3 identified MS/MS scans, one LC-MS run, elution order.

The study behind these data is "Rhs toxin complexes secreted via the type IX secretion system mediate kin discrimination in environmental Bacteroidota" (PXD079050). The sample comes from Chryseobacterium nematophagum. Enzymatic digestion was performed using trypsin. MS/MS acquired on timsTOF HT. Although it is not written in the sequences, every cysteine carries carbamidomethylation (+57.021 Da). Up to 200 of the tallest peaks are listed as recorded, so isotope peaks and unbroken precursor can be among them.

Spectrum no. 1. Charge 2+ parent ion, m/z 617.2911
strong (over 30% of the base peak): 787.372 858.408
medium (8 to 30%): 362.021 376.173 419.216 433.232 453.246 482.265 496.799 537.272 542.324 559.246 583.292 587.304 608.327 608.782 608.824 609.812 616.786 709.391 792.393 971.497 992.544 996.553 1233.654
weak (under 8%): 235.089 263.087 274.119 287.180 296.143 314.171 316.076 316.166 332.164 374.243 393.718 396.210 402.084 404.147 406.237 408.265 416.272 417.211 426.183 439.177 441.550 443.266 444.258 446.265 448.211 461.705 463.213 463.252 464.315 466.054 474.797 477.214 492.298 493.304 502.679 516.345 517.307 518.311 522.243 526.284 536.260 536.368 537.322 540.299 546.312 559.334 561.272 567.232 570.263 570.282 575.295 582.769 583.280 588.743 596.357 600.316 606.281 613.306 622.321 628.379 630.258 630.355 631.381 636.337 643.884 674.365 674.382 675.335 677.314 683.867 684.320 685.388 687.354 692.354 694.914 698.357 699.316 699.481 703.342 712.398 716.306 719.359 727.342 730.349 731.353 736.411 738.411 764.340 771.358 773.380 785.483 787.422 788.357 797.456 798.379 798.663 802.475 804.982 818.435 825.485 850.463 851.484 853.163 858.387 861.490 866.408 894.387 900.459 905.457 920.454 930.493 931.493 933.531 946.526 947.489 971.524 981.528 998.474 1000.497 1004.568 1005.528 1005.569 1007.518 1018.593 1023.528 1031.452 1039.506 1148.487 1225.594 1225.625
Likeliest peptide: MMIAGFSAYSR
Chance of being right: 90%
Precursor error: -0.4 ppm
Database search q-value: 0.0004
From protein: Serine hydroxymethyltransferase (glyA, A0A3M7TFI4)
Position in protein: 159-169
Neutral mass: 1232.568 Da
Annotation:
858.41 y8
787.37 y7
971.50 y9
376.17 b3
608.78 prec-NH3^2+
583.28 y5
263.09 b2
235.09 a2
316.17 internal-MIA
730.35 y6

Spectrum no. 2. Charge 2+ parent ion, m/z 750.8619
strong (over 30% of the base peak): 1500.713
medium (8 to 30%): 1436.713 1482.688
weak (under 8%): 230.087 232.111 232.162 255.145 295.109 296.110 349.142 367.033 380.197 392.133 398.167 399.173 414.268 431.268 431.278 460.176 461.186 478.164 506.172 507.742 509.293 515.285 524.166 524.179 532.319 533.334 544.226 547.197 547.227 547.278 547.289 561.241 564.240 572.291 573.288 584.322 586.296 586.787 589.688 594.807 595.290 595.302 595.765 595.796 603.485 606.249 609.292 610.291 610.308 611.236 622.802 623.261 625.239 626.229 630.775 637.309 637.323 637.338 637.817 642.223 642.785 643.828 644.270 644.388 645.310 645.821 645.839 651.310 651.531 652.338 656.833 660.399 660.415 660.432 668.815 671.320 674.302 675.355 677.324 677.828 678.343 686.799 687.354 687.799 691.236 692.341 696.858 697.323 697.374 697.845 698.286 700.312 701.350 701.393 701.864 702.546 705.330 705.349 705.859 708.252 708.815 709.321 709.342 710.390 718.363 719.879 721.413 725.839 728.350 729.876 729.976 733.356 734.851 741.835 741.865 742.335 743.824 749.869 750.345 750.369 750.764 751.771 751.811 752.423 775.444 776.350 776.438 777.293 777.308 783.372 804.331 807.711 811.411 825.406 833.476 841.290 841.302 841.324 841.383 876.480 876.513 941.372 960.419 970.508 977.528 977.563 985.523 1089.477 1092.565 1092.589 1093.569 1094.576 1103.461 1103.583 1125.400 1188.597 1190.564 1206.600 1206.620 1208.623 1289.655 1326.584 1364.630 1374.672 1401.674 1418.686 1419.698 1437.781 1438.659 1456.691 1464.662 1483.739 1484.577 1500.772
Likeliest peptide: FM(+15.99)NDTTDKTQKR
Chance of being right: 90%
Precursor error: +3.6 ppm
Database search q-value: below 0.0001
From protein: Uncharacterized protein (D1632_12115, A0A3M7L8M7)
Position in protein: 97-108
Neutral mass: 1499.709 Da
Annotation:
1206.60 y10
660.42 y5
677.83 y11^2+ isotope
677.32 y11^2+
876.48 y7
977.53 y8
532.32 y4
524.18 b4
775.44 y6
742.34 prec-NH3^2+
594.81 y10-H2O^2+
1188.60 y10-H2O
1092.57 y9
460.18 b4-CH4SO
1093.57 y9 isotope
295.11 b2
431.27 y3
515.29 y4-NH3
841.30 b7
392.13 b3-NH3
595.29 y10-NH3^2+
708.25 b6-H2O
668.82 y11-NH3^2+
506.17 b4-H2O
1326.58 b11

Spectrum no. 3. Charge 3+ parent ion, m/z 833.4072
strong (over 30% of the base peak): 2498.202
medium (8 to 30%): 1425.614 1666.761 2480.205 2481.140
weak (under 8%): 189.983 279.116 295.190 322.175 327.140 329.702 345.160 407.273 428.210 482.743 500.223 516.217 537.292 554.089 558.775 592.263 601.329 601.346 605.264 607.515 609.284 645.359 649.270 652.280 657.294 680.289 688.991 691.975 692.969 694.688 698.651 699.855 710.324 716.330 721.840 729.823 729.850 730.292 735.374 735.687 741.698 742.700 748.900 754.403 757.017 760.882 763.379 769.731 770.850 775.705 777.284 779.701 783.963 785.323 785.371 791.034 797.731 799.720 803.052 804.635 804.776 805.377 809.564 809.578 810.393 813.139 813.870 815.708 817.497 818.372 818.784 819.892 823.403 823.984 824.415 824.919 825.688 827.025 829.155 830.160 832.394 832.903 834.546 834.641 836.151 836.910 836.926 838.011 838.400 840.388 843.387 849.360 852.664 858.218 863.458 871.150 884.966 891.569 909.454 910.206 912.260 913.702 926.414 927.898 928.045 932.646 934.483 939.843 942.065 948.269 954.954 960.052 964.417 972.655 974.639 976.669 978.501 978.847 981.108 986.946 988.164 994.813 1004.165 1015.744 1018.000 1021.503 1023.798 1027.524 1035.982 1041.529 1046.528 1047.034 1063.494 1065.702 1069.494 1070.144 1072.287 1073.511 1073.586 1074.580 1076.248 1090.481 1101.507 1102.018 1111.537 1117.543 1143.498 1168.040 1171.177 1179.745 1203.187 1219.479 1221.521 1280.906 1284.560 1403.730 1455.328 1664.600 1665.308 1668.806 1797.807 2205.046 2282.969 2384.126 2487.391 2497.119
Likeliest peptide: NYEHWLHDSDKPIMSHTLFK
Chance of being right: 90%
Precursor error: +6.0 ppm
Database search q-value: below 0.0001
Neutral mass: 2497.200 Da
Annotation:
2498.20 prec
1425.61 b11
730.29 b5
2205.05 b18
2384.13 y19
1073.59 y9
601.35 y10^2+
819.89 y14-NH3^2+
649.27 b10^2+
1403.73 y12
1047.03 y17^2+ isotope
407.27 y3
863.46 y7
1046.53 y17^2+
884.97 y15^2+
843.39 b6
818.37 b13^2+
537.29 y9^2+
1074.58 y9 isotope
986.95 b16-H2O^2+
1168.04 b19-NH3^2+